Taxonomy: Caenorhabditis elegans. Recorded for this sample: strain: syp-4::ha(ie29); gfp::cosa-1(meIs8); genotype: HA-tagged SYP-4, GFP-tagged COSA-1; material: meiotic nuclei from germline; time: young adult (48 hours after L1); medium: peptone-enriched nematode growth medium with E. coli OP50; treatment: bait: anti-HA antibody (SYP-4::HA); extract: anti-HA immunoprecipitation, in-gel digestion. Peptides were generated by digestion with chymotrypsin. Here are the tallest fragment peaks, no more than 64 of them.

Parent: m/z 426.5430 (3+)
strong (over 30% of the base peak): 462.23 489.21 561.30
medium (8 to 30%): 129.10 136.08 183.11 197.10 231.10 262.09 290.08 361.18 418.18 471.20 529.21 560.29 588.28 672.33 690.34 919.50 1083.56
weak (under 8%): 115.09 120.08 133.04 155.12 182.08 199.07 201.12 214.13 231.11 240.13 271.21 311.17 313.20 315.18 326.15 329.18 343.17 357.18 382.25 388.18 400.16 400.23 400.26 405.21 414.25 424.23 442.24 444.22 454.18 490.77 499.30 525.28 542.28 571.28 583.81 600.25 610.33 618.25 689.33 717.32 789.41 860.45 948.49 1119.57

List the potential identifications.
C[+57.0215]EKAVEVGRET (near certain)

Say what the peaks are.
133.04	a1+
214.13	GR internal
231.10	y2-H2O+
262.09	a2+
290.08	b2+
311.17	EKA-H2O internal
313.20	VGR internal
329.18	EKA internal
343.17	GRE internal
388.18	y3-NH3+
400.16	b3-H2O+
405.21	y3+
418.18	b3+
442.24	EVGR internal
444.22	y4-H2O+
462.23	y4+
471.20	b4-H2O+
489.21	b4+
560.29	a5+
561.30	y5+
588.28	b5+
672.33	y6-H2O+
689.33	a6+
690.34	y6+
717.32	b6+
789.41	y7+
860.45	y8+

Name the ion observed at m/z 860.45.
m/z 860.45 corresponds to y8+, i.e. the last 8 residues (AVEVGRET), charge 1+.

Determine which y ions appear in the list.
y3, y4, y5, y6, y7 and y8.

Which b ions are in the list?
b2, b3, b4, b5 and b6.